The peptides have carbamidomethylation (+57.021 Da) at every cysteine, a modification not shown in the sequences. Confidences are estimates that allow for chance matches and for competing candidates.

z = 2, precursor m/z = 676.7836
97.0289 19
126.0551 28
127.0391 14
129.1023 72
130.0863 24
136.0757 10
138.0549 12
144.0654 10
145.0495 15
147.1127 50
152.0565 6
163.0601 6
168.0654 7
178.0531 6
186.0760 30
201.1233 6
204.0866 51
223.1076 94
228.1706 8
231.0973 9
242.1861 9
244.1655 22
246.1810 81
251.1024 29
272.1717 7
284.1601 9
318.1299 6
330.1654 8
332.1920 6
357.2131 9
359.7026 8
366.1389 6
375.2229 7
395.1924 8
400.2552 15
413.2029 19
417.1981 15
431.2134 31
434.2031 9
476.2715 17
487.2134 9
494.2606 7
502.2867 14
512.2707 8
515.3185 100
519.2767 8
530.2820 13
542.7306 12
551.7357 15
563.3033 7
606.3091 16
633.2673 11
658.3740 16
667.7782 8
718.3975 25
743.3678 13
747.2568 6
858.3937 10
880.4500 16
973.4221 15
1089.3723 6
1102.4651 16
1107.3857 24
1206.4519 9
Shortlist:
* SYEDDHSSGEVK | near certain, 99%
Mods: none; Calculated mass: 1351.5528 Da; Backbone bonds with an ion: 10 of 11; From protein: hypoxanthine phosphoribosyltransferase (PLOB_00028311, A0ABN8NTW8); Species: Porites lobata; Order not fixed by the main ion series: S8-G9
Marked peaks:
97.0289 19 none
126.0551 28 none
127.0391 14 none
129.1023 72 y1-H2O
130.0863 24 y1-NH3
136.0757 10 imm(Y)
138.0549 12 none
144.0654 10 none
145.0495 15 none
147.1127 50 y1
152.0565 6 none
163.0601 6 none
168.0654 7 none
178.0531 6 none
186.0760 30 none
201.1233 6 none
204.0866 51 none
223.1076 94 a2
228.1706 8 y2-H2O
231.0973 9 none
242.1861 9 none
244.1655 22 none
246.1810 81 y2
251.1024 29 b2
272.1717 7 none
284.1601 9 none
318.1299 6 none
330.1654 8 none
332.1920 6 none
357.2131 9 y3-H2O
359.7026 8 none
366.1389 6 none
375.2229 7 y3
395.1924 8 none
400.2552 15 none
413.2029 19 none
417.1981 15 none
431.2134 31 none
434.2031 9 none
476.2715 17 none
487.2134 9 y9 2+
494.2606 7 none
502.2867 14 none
512.2707 8 none
515.3185 100 none
519.2767 8 y5
530.2820 13 none
542.7306 12 y10-H2O 2+
551.7357 15 y10 2+
563.3033 7 none
606.3091 16 y6
633.2673 11 y11 2+
658.3740 16 none
667.7782 8 prec-H2O 2+
718.3975 25 none
743.3678 13 y7
747.2568 6 b6
858.3937 10 y8
880.4500 16 none
973.4221 15 y9
1089.3723 6 b10-H2O
1102.4651 16 y10
1107.3857 24 b10
1206.4519 9 b11

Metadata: The sample was taken from Porites lobata. Experimental condition: material: coral fragment; extract: host S9 post-mitochondrial protein fraction, tryptic digest. The peptides result from digestion with trypsin. Note that the data were acquired on Q Exactive with HCD fragmentation.